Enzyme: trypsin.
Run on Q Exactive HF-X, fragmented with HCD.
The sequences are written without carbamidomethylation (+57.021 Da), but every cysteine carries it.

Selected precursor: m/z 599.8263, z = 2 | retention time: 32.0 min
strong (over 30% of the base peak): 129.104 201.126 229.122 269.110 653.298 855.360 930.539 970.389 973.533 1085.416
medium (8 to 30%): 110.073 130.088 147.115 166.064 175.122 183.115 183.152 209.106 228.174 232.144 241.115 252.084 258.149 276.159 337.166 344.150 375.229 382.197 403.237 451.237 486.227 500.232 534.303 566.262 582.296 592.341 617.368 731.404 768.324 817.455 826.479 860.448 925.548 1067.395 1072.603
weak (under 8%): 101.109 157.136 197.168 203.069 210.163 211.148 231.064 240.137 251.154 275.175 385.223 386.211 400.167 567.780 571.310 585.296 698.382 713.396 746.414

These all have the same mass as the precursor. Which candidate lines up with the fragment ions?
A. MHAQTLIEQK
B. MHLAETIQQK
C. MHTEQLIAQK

Option: B; peptide: MHLAETIQQK.

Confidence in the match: very high
Peak labels:
Imm-K	101.109
Imm-H	110.073
y1-H2O	129.104
y1-NH3	130.088
y1	147.115
a2	241.115
y2-NH3	258.149
b2	269.110
y2	275.175
b3	382.197
y3-H2O	385.223
y3-NH3	386.211
y3	403.237
int. HLAE	451.237
y9 2+	534.303
y5	617.368
y6	746.414
y7	817.455
y8	930.539